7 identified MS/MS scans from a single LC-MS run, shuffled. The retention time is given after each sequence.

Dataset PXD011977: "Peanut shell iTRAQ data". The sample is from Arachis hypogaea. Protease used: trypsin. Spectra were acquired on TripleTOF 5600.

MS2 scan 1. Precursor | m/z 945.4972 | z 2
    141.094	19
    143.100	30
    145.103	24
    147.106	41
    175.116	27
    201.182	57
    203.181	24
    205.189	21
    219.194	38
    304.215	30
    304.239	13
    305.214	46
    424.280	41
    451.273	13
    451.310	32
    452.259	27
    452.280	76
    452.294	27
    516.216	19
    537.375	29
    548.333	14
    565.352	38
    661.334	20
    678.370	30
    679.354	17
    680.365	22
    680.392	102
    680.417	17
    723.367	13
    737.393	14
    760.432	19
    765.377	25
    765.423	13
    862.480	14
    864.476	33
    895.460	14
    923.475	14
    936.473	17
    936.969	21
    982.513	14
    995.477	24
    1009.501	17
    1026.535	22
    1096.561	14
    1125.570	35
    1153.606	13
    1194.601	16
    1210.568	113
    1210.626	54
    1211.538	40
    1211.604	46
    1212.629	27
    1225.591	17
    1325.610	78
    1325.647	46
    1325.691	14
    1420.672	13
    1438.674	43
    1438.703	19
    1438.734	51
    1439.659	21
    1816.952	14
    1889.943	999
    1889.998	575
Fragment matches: 175.116: y1, 305.214: tag ion, 424.280: a1, 452.280: b1, 537.375: a2, 661.334: y6-NH3, 678.370: y6, 680.392: b3, 765.377: y7, 936.473: precursor-H2O++, 936.969: precursor-NH3++, 1026.535: b7, 1096.561: y10, 1125.570: b8, 1194.601: b9-H2O, 1210.568: y12, 1212.629: b9, 1325.610: y13, 1420.672: y14-H2O, 1438.703: y14
First choice: (itraq8)-FIDGGTMVSPTAYAR
Confidence in the match: near certain
Other contenders: n/a
tR = 29.5 min

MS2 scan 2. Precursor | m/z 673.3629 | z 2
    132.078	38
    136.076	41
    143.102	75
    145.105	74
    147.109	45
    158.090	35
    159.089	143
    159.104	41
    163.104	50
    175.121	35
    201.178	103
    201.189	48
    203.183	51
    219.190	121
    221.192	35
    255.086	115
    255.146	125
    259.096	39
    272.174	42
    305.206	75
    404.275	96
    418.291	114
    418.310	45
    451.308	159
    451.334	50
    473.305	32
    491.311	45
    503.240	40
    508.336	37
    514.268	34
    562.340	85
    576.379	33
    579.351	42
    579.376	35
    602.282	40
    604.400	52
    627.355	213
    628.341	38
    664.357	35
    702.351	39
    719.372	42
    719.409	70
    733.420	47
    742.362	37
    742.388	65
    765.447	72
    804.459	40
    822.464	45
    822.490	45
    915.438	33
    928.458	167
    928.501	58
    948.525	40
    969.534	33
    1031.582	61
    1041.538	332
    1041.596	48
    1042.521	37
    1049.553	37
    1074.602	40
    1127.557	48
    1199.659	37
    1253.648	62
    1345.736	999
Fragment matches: 158.090: y1-NH3, 159.089: immonium W, 175.121: y1, 255.146: y2-NH3, 272.174: y2, 418.291: b1, 514.268: y5, 576.379: a2, 627.355: y6, 719.409: b3, 742.388: y7, 928.458: y8, 928.501: b6-H2O, 1074.602: b7
First choice: (itraq8)-LWDLGGQPR
Confidence in the match: near certain
Other contenders: n/a
tR = 28.4 min

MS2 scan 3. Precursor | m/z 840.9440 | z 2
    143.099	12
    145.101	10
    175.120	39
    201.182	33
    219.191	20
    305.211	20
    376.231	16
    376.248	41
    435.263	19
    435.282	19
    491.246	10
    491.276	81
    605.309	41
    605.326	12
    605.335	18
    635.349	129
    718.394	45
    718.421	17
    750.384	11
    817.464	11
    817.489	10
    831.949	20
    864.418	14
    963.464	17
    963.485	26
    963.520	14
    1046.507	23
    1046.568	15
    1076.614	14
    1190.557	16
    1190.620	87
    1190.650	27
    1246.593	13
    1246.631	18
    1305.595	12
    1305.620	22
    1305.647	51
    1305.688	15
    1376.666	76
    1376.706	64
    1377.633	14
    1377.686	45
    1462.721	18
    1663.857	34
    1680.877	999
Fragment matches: 175.120: y1, 305.211: tag ion, 376.248: b1, 435.263: y3, 491.276: b2, 605.326: b3, 635.349: y5, 718.394: b4, 750.384: y6, 817.464: b5, 831.949: precursor-H2O++, 864.418: y7, 963.485: y8, 1190.620: y10, 1246.631: b9, 1305.647: y11, 1376.666: b10-NH3, 1680.877: precursor
First choice: (itraq8)-ADNIVNDAEFIR
Confidence in the match: near certain
Other contenders: n/a
tR = 28.9 min

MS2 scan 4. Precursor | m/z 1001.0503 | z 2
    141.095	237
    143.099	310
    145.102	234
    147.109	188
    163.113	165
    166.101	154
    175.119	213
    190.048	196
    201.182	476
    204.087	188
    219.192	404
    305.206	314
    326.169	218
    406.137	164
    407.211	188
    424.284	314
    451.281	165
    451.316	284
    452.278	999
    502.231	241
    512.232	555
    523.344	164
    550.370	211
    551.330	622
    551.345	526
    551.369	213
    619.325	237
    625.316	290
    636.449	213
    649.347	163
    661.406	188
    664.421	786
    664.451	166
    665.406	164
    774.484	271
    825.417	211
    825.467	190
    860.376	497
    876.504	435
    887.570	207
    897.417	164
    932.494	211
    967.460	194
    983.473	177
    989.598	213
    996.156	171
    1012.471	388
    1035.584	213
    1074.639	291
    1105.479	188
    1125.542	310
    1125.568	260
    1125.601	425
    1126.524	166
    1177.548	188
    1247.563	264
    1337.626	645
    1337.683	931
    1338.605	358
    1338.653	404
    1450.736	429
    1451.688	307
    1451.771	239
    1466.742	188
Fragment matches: 175.119: y1, 326.169: int. LPD, 407.211: y3, 424.284: a1, 452.278: b1, 523.344: a2, 551.345: b2, 636.449: a3, 664.421: b3, 876.504: b5, 897.417: y7-H2O, 989.598: b6, 1012.471: y8, 1125.568: y9, 1337.626: y11, 1450.736: y12
First choice: (itraq8)-FVLPDLPHELEMTR
Confidence in the match: near certain
Other contenders: n/a
tR = 43.5 min

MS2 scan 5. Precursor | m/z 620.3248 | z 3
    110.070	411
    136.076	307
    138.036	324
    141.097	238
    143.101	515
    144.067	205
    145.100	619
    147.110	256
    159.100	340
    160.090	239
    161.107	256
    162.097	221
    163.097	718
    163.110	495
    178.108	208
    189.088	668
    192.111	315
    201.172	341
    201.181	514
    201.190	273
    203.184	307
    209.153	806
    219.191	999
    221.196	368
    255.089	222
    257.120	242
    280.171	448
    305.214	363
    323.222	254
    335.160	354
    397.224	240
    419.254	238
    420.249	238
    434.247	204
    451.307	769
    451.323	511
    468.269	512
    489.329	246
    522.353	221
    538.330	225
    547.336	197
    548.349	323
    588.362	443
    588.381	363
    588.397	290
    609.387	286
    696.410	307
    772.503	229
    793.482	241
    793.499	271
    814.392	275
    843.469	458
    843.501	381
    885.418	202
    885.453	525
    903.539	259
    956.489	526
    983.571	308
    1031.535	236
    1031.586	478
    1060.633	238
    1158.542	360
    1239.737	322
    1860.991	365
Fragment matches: 110.070: immonium H, 136.076: immonium Y, 305.214: tag ion, 451.323: y1, 468.269: b1, 588.381: y2, 772.503: y4, 814.392: b4, 885.453: b5, 903.539: y5, 956.489: b6, 1158.542: b8
First choice: (itraq8)-YMSQAAMAIHK(itraq8)
Confidence in the match: near certain
Other contenders: n/a
tR = 19.0 min

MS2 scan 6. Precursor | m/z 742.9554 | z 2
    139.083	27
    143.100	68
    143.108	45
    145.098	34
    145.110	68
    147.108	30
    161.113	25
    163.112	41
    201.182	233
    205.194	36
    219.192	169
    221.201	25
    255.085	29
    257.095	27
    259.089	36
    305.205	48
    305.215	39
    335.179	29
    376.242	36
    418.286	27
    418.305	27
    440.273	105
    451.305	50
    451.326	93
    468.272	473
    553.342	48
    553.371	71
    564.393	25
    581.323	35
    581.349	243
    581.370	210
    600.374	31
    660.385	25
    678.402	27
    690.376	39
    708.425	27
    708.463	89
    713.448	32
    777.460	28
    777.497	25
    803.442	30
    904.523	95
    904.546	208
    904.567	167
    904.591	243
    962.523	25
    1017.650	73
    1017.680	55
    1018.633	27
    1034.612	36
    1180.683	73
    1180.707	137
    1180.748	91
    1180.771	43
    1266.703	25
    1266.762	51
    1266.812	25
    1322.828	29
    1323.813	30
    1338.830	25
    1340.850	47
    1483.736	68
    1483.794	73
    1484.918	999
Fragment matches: 440.273: a1, 451.326: y1, 468.272: b1, 553.371: a2, 564.393: y2, 581.370: b2, 660.385: b3-H2O, 678.402: b3, 708.463: y4, 777.460: b4, 904.567: y6, 1017.650: y7, 1034.612: b7, 1484.918: precursor
First choice: (itraq8)-YLPVGSLK(itraq8)
Confidence in the match: near certain
Other contenders: n/a
tR = 22.7 min

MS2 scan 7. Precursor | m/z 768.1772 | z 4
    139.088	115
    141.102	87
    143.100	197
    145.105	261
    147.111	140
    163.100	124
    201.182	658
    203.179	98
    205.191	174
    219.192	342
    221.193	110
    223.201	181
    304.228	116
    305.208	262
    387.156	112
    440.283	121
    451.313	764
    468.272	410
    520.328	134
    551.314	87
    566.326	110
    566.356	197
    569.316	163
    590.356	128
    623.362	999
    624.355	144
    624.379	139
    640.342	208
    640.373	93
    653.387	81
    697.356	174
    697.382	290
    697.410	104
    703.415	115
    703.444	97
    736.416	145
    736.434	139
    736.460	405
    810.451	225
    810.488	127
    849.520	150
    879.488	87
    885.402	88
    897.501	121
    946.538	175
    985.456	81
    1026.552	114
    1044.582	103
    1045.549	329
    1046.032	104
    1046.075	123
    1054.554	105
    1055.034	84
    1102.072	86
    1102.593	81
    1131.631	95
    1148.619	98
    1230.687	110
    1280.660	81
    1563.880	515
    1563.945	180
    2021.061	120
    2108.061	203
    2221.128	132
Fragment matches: 305.208: tag ion, 440.283: a1, 451.313: y1, 468.272: b1, 551.314: b2-H2O, 566.356: y2, 569.316: b2, 623.362: y3, 640.373: b3, 697.382: b4, 736.460: y4, 810.451: b5, 849.520: y5, 879.488: b6-H2O, 897.501: b6, 1026.552: b7-H2O, 1044.582: b7, 1045.549: b15-H2O++, 1046.032: b15-NH3++, 1054.554: b15++, 1102.072: b16-H2O++, 1102.593: b16-NH3++, 1563.880: b9, 2021.061: b14, 2108.061: b15
First choice: (itraq8)-YTAGISFSK(itraq8)PDSSASIILGDK(itraq8)
Confidence in the match: near certain
Other contenders: n/a
tR = 32.7 min